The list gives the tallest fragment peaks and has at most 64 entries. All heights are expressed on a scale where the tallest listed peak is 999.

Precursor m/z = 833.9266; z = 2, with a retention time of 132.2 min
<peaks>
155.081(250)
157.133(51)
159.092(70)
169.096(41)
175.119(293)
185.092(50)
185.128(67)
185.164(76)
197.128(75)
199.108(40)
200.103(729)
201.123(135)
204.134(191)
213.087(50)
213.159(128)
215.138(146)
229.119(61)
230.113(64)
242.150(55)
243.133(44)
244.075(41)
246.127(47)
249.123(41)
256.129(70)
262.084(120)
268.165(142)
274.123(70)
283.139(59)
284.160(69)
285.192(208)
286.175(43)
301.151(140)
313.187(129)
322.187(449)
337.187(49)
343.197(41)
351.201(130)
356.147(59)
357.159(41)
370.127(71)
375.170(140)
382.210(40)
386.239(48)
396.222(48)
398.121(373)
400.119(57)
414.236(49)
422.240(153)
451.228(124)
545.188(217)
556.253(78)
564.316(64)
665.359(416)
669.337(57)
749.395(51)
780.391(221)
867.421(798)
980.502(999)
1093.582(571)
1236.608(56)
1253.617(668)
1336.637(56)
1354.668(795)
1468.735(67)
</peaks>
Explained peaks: AL-CO internal (157.133); y1 (175.119); AL internal (185.128); LT-H2O internal (197.128); b3 (200.103); LS internal (201.123); LT internal (215.138); LE internal (243.133); TC(cam)-H2O internal (244.075); C(cam)I-CO internal (246.127); TC(cam) internal (262.084); ALT-H2O internal (268.165); C(cam)I internal (274.123); a4 (285.192); ALT internal (286.175); b4 (313.187); y2 (322.187); LTC(cam)-H2O internal (357.159); LTC(cam) internal (375.170); a5 (386.239); b5-H2O (396.222); b5 (414.236); y3 (451.228); b6-H2O (556.253); y4 (564.316); y5 (665.359); b7-H2O (669.337); y6 (780.391); y7 (867.421); y8 (980.502); y9 (1093.582); y10 (1253.617); y11 (1354.668)
ID: GAALTC(cam)ILSDTLEFR [confident, 99%]
Formula: C72H119N19O24S
Calculated mass: 1665.8396 Da
Cleavages seen: 12 of 14
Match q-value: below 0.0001
Source protein: inorganic diphosphatase (ppaC, Q5LNQ6)
Location: 140-154
Protein's organism: Ruegeria pomeroyi
Measured neutral mass: 1665.839 Da

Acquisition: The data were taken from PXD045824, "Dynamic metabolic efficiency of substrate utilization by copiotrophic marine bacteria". The study covers Alteromonas macleodii and Ruegeria pomeroyi DSS-3. Conditions of this sample: strain: DSS-3; material: cells; medium: acetate. Proteins were proteolysed with trypsin. Analysis was carried out on Orbitrap Fusion.